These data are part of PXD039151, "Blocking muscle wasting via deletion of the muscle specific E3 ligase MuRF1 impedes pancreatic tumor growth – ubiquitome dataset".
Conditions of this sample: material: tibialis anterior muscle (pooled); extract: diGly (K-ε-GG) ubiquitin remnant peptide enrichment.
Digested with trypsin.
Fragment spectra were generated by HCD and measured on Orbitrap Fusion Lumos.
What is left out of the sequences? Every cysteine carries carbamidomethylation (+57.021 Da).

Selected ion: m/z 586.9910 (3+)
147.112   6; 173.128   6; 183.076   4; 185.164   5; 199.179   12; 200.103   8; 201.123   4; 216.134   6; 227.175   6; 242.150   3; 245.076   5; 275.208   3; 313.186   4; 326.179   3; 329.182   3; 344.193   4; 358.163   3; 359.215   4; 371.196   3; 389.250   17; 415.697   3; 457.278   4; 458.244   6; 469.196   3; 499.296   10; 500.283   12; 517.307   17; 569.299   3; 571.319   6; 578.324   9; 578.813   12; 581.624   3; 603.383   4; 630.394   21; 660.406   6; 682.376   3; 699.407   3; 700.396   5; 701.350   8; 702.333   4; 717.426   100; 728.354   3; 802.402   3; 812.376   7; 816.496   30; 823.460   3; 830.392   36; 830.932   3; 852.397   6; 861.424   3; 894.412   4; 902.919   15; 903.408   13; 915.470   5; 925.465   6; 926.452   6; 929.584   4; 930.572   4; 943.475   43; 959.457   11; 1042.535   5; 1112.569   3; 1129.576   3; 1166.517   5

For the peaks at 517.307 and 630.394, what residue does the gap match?
The residue mass of leucine or isoleucine (L/I) is 113.084, which matches the gap of 113.087.

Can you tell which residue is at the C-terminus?
It is lysine (K).

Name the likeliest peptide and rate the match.
SKQLEDELVSLQK(gg)K
Chance of being right: 98%

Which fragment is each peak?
[(147.11, "y1"), (173.13, "int SL-CO"), (201.12, "int SL"), (216.13, "b2"), (242.15, "int QL"), (245.08, "int ED"), (326.18, "b3-H2O"), (329.18, "int SLQ"), (344.19, "b3"), (358.16, "int LED"), (359.22, "y5²⁺"), (371.20, "int QLE"), (389.25, "y2"), (415.70, "b7²⁺"), (457.28, "b4"), (499.30, "y3-H2O"), (500.28, "y3-NH3"), (517.31, "y3"), (569.30, "b5-NH3"), (571.32, "int SLQK(gg)"), (578.32, "y9-H2O²⁺"), (578.81, "y9-NH3²⁺"), (630.39, "y4"), (699.41, "y5-H2O"), (700.40, "y5-NH3"), (701.35, "b6"), (717.43, "y5"), (812.38, "b7-H2O"), (816.50, "y6"), (830.39, "b7"), (925.47, "b8-H2O"), (926.45, "b8-NH3"), (929.58, "y7"), (943.48, "b8"), (1042.54, "b9"), (1129.58, "b10")]

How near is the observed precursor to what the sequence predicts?
The error is -0.7 ppm relative to the theoretical m/z of 586.9914.

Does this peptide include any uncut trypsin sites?
Missed after K2; count 1.

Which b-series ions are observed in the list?
b2, b3, b4, b6, b7, b8, b9 and b10.

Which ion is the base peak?
m/z 717.426 = y5; the last 5 residues (SLQKK), charge 1+.